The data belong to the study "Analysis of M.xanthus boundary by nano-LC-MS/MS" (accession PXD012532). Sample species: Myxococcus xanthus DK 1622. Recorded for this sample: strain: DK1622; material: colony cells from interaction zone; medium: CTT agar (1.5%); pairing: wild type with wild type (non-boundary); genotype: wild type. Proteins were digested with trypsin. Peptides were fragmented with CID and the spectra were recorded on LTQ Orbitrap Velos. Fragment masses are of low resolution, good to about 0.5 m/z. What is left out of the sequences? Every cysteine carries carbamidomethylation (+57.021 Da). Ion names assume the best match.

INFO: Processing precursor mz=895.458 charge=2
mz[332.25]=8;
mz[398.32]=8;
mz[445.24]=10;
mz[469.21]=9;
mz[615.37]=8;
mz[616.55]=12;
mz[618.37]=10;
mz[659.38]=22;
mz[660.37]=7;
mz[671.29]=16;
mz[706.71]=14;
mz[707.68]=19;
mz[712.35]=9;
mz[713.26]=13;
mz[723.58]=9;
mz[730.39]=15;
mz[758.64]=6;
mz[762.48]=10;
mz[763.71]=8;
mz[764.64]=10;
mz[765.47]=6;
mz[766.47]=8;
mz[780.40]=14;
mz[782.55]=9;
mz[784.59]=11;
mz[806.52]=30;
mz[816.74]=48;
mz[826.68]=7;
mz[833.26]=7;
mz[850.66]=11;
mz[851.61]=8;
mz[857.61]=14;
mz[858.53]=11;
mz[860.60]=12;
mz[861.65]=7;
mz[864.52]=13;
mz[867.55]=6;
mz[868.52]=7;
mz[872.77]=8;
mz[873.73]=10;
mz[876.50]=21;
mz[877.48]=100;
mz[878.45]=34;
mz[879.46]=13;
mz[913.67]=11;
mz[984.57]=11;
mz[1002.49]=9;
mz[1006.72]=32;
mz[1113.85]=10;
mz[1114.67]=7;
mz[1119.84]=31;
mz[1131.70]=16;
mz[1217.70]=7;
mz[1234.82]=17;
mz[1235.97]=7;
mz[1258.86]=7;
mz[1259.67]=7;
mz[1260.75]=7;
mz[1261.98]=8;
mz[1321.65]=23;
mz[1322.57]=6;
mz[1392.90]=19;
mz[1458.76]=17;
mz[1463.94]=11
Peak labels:
332.25,y3+
398.32,b5+
445.24,y4+
469.21,b6+
659.38,y6+
660.37,y6+ isotope
671.29,b8+
766.47,b9-H2O+
784.59,b9+
806.52,y7+
816.74,y16++
877.48,y8+
878.45,y8+ isotope
913.67,b10+
984.57,b11+
1006.72,y9+
1119.84,y10+
1131.70,b12+
1217.70,y11-NH3+
1234.82,y11+
1235.97,y11+ isotope
1321.65,y12+
1322.57,y12+ isotope
1392.90,y13+
1458.76,b15+
1463.94,y14+
Candidates, best first: {"ASPAAASDLEAFDVLGQK": "almost certain, 99%"}
Chemical formula: C78H124N20O28
Calculated mass: 1788.8894 Da
Share of listed intensity explained: 58%
Bonds covered: 12 of 17
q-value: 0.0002
Protein: Acetyltransferase, GNAT family (MXAN_1633, Q1DBT8)
Protein positions: 190-207
Taxon: Myxococcus xanthus
Order not shown by the fragments: A1-S2, P3-A4, D13-V14, G16-K18